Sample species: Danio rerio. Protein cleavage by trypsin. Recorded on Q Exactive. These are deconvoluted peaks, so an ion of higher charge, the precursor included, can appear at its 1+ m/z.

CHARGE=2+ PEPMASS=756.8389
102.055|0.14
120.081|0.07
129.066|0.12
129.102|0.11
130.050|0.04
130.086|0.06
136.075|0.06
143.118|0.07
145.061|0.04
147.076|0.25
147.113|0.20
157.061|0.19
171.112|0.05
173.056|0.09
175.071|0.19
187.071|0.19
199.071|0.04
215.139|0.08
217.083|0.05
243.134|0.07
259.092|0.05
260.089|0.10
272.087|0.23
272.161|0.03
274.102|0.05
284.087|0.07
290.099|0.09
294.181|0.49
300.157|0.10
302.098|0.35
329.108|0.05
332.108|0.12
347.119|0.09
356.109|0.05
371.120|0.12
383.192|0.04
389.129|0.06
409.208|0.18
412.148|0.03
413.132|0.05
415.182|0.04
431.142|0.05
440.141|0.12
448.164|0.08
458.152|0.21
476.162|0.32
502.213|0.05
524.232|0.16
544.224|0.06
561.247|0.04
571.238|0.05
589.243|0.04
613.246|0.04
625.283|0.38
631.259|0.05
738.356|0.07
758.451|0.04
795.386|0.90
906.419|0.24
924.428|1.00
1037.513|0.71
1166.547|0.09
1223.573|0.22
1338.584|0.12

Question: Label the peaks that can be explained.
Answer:
147.113	y1 +K
294.181	y2 +F
409.208	y3 +D
524.232	y4 +D
625.283	y5 +T
738.356	y6 +L
795.386	y7 +G
924.428	y8 +E
1037.513	y9 +I
1166.547	y10 +E
1223.573	y11 +G
175.071	b2 +SS
290.099	b3 +D
347.119	b4 +G
476.162	b5 +E
589.243	b6 +I
129.102	y1-H2O
130.086	y1-NH3
906.419	y8-H2O
157.061	b2-H2O
272.087	b3-H2O
329.108	b4-H2O
458.152	b5-H2O
571.238	b6-H2O
147.076	a2
448.164	a5
561.247	a6
143.118	int GL-CO
145.061	int DG-CO
171.112	int GL
173.056	int DG
187.071	int GE
199.071	int TD-H2O
215.139	int LT
217.083	int TD
243.134	int EI
260.089	int SDG
272.161	int GLT
284.087	int DGE-H2O
300.157	int GEI
302.098	int DGE
332.108	int TDD
389.129	int SDGE
415.182	int DGEI
102.055	Imm-E
120.081	Imm-F

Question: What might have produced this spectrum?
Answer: SSDGEIEGLTDDFK
Chance of being right: 0.99

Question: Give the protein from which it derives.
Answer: Acidic leucine-rich nuclear phosphoprotein 32 family member E (anp32e, Q6NUW5), residues 29 to 42.

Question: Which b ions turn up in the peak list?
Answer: b2, b3, b4, b5 and b6.